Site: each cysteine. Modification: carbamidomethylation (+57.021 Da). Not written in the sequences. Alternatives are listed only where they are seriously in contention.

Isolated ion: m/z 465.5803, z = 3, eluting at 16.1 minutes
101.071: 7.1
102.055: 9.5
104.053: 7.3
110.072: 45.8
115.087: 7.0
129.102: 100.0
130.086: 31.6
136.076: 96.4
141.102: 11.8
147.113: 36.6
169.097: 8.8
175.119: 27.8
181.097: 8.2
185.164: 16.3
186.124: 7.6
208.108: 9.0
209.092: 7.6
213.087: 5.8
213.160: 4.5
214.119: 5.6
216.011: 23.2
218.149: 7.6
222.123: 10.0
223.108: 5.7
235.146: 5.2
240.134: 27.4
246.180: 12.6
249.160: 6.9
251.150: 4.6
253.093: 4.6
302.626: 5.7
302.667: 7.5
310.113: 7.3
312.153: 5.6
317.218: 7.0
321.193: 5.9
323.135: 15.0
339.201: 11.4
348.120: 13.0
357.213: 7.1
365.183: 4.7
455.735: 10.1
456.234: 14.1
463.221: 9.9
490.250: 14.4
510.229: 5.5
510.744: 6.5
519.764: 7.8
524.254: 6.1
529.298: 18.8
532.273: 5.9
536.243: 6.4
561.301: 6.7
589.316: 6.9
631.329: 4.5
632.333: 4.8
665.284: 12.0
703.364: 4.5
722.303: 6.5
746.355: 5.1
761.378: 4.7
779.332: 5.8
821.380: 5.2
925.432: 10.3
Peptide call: EKVLGSDHPDVAK
Confidence: near certain, 99%
Alternative assignments: none
Theoretical neutral mass: 1393.7201 Da | Precursor mass error: -0.8 ppm | Explained intensity: 40% | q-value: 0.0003 | Protein match: Kinesin light chain (EmuJ_000211900, A0A087W1F0) | Protein positions: 307-319 | Organism: Echinococcus multilocularis | Observed mass: 1393.719 Da
Peaks accounted for:
  129.102 y1-H2O
  110.072 imm. H
  147.113 y1
  130.086 y1-NH3
  240.134 b2-H2O
  529.298 y5
  339.201 b3-H2O
  925.432 y9
  463.221 y9 2+
  102.055 a1
  519.764 y10 2+
  218.149 y2
  357.213 b3
  317.218 y3
  312.153 internal PDV

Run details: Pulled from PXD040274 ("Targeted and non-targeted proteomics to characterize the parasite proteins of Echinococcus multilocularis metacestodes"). The sample is from Echinococcus multilocularis. Sample conditions: material: metacestode vesicle tissue; method: nanoLC C18, Q Exactive, data-dependent label-free. Proteins were subjected to digestion with trypsin. Fragmentation method: HCD.